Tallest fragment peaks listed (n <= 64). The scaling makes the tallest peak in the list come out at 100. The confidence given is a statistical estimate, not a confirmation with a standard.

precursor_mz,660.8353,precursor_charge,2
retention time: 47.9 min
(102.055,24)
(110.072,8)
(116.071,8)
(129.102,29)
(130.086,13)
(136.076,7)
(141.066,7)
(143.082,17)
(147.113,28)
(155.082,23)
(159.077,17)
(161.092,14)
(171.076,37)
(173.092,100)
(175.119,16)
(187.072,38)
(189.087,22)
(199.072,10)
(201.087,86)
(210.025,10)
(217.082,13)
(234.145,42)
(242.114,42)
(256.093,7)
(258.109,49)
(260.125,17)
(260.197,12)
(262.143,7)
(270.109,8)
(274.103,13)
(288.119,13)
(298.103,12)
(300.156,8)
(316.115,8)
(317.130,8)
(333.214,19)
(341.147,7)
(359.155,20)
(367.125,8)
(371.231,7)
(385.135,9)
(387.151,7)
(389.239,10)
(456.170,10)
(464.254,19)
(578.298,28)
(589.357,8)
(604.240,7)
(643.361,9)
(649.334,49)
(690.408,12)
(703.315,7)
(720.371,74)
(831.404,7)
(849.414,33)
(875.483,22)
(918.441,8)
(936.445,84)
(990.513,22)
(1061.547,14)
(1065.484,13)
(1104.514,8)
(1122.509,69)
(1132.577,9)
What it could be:
#1 STAADGQTTVEIK (confidence 99%)
Chemical formula: C54H93N15O23
Theoretical neutral mass: 1319.6569 Da
Precursor error: -0.6 ppm
Share of listed intensity explained: 30%
Measured neutral mass: 1319.656 Da
Order not shown by the fragments: S1-T2, G6-Q7, T9-V10
Peak annotations:
102.055  immonium E
129.102  y1-H2O
130.086  y1-NH3
147.113  y1
161.092  a2
171.076  b2-H2O
189.087  b2
242.114  b3-H2O
258.109  int(AAD)
260.125  b3
260.197  y2
359.155  int(TAAD)
371.231  y3-H2O
389.239  y3
589.357  y5
690.408  y6
875.483  y8
990.513  y9
1061.547  y10
1132.577  y11

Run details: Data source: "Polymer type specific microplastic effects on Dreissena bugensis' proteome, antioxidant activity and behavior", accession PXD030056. Species of origin: Dreissena rostriformis bugensis. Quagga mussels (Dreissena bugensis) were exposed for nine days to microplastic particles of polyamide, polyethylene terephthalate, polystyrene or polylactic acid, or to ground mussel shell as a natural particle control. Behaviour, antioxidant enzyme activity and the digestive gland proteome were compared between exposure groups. Peptides were generated by digestion with trypsin. Instrument: Q Exactive HF-X.